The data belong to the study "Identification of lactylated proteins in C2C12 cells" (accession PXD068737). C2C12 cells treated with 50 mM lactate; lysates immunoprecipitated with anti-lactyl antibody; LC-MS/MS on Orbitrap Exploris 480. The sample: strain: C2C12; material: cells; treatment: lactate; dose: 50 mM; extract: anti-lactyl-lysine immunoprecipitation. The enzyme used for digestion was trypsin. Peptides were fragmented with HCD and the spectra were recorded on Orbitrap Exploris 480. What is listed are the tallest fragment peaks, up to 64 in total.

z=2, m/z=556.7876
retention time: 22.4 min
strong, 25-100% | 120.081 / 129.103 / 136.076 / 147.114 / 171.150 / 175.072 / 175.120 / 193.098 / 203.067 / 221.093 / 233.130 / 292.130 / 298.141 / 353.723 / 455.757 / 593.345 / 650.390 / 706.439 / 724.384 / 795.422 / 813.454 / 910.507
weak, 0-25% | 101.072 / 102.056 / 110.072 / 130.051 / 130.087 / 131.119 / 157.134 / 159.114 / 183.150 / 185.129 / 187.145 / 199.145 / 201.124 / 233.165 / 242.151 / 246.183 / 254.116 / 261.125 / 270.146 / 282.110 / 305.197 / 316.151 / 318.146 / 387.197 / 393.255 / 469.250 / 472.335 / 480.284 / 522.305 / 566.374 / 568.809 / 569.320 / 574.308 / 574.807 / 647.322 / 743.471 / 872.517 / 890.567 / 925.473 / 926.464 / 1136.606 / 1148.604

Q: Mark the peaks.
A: y1 +K = 147.114, y2 +V = 246.183, y3 +F = 393.255, y4 +S = 480.284, y6 +GL = 650.390, y7 +Y = 813.454, y8 +P = 910.507, y8++ = 455.757, b2 +DS = 203.067, y1-H2O = 129.103, y1-NH3 = 130.087, b3-H2O = 282.110, a2 = 175.072, internal-PYG = 318.146, Imm-F = 120.081, Imm-Y = 136.076

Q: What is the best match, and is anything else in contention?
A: DSPYGLSFVK 0.99

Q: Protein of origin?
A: DNA repair protein XRCC1 (Xrcc1, Q60596), residues 141 to 150.

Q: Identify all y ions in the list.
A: y1, y2, y3, y4, y6, y7 and y8.

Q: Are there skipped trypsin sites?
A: It has none.